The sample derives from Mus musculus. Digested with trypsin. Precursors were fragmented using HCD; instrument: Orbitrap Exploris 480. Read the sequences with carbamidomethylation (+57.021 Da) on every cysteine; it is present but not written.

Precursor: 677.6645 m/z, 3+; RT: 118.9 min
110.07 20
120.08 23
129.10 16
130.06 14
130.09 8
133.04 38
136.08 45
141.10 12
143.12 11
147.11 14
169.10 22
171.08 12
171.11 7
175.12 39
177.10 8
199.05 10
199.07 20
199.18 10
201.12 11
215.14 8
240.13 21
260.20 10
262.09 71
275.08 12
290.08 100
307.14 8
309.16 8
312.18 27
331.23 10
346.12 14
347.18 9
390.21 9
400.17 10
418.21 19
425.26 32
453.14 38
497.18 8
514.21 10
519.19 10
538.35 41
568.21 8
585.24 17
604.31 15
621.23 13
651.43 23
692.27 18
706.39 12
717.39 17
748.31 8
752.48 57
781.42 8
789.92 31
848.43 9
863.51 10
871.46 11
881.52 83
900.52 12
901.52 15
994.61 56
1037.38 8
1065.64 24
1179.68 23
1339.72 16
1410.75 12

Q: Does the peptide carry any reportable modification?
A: Nope.

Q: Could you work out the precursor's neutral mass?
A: 2029.972 Da, where the mass equals 3 times (m/z − 1.00728).

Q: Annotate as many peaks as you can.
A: {"y1": 175.12, "y2": 312.18, "y3": 425.26, "y4": 538.35, "y5": 651.43, "y6": 752.48, "y7": 881.52, "y8": 994.61, "y9": 1065.64, "y10": 1179.68, "y11": 1339.72, "y12": 1410.75, "y14²⁺": 789.92, "y15²⁺": 871.46, "b2": 290.08, "b3": 453.14, "b6": 692.27, "b9": 1037.38, "y7-H2O": 863.51, "y14-NH3²⁺": 781.42, "a1": 133.04, "a2": 262.09, "internal PA-CO": 141.10, "internal PA": 169.10, "internal TL": 215.14, "internal PAA": 240.13, "internal CN": 275.08, "internal ACN": 346.12, "internal PAAC": 400.17, "internal PAACN": 514.21, "internal PAACNA": 585.24, "imm H": 110.07, "imm Y": 136.08}

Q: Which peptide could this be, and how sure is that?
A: CEYPAACNALETLLIHR [0.99]

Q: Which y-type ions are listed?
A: y1, y2, y3, y4, y5, y6, y7, y8, y9, y10, y11, y12, y14 and y15.

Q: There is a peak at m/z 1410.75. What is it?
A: m/z 1410.75 is y12: the last 12 residues (ACNALETLLIHR), charge 1+.

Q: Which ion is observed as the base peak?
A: Identity of m/z 290.08: b2 - the first 2 residues (CE), charge 1+.

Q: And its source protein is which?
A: Delta-1-pyrroline-5-carboxylate synthase (Aldh18a1, Q9Z110), residues 606 to 622.